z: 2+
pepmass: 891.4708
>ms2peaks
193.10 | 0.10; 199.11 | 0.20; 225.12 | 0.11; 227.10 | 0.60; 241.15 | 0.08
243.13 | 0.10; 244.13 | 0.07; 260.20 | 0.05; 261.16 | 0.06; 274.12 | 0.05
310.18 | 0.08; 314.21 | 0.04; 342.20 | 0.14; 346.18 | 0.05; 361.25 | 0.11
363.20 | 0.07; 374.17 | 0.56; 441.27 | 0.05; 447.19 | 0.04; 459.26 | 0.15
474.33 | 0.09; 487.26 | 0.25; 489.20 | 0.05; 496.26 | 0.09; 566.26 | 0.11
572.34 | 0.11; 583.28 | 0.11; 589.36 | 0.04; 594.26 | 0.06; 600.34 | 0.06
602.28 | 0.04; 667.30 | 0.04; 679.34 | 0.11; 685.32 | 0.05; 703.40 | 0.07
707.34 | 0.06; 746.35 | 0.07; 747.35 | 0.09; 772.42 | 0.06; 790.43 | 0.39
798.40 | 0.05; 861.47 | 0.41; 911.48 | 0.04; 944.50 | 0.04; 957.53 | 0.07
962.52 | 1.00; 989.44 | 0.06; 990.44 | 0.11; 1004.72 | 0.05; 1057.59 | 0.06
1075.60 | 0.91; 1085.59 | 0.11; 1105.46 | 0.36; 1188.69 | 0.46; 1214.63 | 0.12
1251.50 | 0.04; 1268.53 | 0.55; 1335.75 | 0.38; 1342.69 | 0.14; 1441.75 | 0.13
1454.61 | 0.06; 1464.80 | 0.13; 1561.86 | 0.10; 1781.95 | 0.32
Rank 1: GYPEFLLTASNDLTIK
Match confidence: confident, 99%
Alternatives: -
PTMs: none; Formula: C82H128N18O26; Share of listed intensity explained: 63%; Cleavages seen: 13 of 15; Protein: U3 small nucleolar RNA-associated protein 13 (UTP13, Q05946); Protein positions: 449-464; Measured neutral mass: 1780.927 Da; Stretches of unproven order: G1-Y2, I15-K16
Identified fragments: 962.52 (y9), 1075.60 (y10), 227.10 (int(PE)), 374.17 (int(PEF)), 1188.69 (y11), 861.47 (y8), 790.43 (y7), 1335.75 (y12), 487.26 (int(PEFL)), 199.11 (int(PE-28)), 1464.80 (y13), 566.26 (a5), 679.34 (a6), 361.25 (y3), 1561.86 (y14), 193.10 (a2), 474.33 (y4), 703.40 (y6), 707.34 (b6), 1057.59 (y10-18), 772.42 (y7-18), 594.26 (b5), 600.34 (int(PEFLL)), 261.16 (int(FL)), 260.20 (y2), 944.50 (y9-18), 447.19 (b4), 589.36 (y5)

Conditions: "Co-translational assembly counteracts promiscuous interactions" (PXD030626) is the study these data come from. Species sampled: Saccharomyces cerevisiae. Sample conditions: material: affinity pull-down eluate. Digested with trypsin. Mass spectrometer used: Orbitrap Fusion Lumos. Fragment peaks have been charge-reduced to 1+ wherever their charge could be determined.